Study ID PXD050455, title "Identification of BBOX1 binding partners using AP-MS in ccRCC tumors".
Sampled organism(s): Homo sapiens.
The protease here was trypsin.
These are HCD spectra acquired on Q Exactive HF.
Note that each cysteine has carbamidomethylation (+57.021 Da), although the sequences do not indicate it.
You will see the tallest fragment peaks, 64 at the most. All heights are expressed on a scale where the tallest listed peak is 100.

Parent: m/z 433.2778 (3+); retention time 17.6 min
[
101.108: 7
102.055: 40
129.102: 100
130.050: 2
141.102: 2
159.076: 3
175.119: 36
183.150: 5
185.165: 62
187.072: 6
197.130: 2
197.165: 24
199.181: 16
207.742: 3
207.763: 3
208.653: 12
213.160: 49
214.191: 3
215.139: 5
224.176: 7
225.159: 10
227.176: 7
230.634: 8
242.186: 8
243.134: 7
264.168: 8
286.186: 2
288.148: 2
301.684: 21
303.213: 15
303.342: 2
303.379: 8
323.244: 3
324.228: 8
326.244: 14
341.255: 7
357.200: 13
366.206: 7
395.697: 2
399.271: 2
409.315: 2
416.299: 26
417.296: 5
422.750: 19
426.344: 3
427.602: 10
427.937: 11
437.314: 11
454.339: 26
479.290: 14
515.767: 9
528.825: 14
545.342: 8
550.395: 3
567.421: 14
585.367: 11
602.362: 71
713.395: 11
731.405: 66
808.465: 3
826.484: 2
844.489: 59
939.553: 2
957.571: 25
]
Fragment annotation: {"y1+ +R": 175.119, "y2+ +K": 303.213, "y6+": 731.405, "y6++": 366.206, "y7+ +L": 844.489, "y7++": 422.750, "y8+ +L": 957.571, "y8++": 479.290, "y9++ +V": 528.825, "b2+ +IK": 242.186, "b3+ +V": 341.255, "b4+ +L": 454.339, "b5+ +L": 567.421, "y2-NH3+": 286.186, "b2-H2O+": 224.176, "b2-NH3+": 225.159, "b3-H2O+": 323.244, "b3-NH3+": 324.228, "b4-NH3+": 437.314, "b5-NH3+": 550.395, "a2+": 214.191, "a4+": 426.344, "precursor-NH3+++": 427.602, "VLL internal": 326.244, "immonium K": 101.108, "precursor-NH3+++ isotope": 427.937}
Best hit: IKVLLHAYGKR
Certainty: moderate
Also possible: KIVLLHAYGKR - very low
Neutral mass: 1296.812 Da